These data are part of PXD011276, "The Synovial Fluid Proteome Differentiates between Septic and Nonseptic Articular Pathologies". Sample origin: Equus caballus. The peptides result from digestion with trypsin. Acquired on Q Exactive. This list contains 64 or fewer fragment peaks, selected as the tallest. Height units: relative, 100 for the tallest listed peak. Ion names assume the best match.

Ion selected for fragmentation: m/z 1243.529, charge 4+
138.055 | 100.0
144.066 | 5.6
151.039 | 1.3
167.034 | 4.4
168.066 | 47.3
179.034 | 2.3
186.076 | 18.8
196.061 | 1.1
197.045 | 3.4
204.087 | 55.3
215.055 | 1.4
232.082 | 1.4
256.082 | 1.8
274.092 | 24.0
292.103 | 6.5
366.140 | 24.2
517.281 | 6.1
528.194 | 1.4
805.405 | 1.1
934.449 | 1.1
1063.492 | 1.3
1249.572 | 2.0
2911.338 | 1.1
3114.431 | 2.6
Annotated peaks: 517.281 y4, 805.405 y6, 934.449 y7, 1063.492 y8, 1249.572 y9, 138.055 oxonium HexNAc fragment, 144.066 oxonium HexNAc fragment, 168.066 oxonium HexNAc-2H2O, 186.076 oxonium HexNAc-H2O, 204.087 oxonium HexNAc, 274.092 oxonium NeuAc-H2O, 292.103 oxonium NeuAc, 366.140 oxonium HexHexNAc, 528.194 oxonium Hex2HexNAc, 2911.338 Y0, 3114.431 Y1
Best candidate: LKESQGVC[Carbamidomethyl]NETMTALWEEC[Carbamidomethyl]KPC[Carbamidomethyl]LK, glycosylated (about 2060 Da of glycan, composition uncertain) [0.90]
Measured neutral mass: 4970.087 Da